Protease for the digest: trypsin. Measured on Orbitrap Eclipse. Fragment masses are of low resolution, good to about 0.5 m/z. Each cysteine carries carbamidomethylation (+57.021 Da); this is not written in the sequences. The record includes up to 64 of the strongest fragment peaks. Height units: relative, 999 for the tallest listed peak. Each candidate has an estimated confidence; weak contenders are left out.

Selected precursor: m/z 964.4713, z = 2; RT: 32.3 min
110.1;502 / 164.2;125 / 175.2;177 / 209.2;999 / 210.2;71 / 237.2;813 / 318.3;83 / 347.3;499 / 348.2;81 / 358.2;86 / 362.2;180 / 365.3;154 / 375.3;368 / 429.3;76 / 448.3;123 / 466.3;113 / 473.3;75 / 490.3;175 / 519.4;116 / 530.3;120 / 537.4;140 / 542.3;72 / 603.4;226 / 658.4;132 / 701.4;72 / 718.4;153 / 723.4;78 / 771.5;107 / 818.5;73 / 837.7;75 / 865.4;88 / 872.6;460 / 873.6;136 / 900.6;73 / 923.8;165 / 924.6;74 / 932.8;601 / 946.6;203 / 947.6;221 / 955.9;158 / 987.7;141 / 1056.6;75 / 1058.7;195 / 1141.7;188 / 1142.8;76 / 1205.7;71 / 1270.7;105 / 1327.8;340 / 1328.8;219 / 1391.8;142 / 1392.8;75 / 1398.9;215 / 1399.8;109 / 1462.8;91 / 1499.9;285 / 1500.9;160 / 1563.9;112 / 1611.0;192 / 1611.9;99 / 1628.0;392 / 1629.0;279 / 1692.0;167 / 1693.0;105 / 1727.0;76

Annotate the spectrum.
y1 (175.2), y4 (530.3), y5 (658.4), y6 (771.5), y7 (872.6), y8 (987.7), y9 (1058.7), y10 (1205.7), y10(2+) (603.4), y12 (1391.8), y13 (1462.8), y14 (1563.9), y15 (1692.0), b2 (237.2), b3 (365.3), b4 (466.3), b5 (537.4), b7 (723.4), b10 (1056.6), b12 (1270.7), b13 (1398.9), y15-H2O(2+) (837.7), b3-H2O (347.3), b4-H2O (448.3), b5-H2O (519.4), a2 (209.2), precursor-H2O(2+) (955.9), y7 isotope (873.6), y12 isotope (1392.8), b13 isotope (1399.8), y15 isotope (1693.0)

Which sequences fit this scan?
HVQTAGEM[Oxidation]ADTLQNQLR - firm

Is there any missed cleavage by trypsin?
No.

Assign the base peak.
That peak, m/z 209.2, is a2: the first 2 residues (HV), charge 1+, minus CO.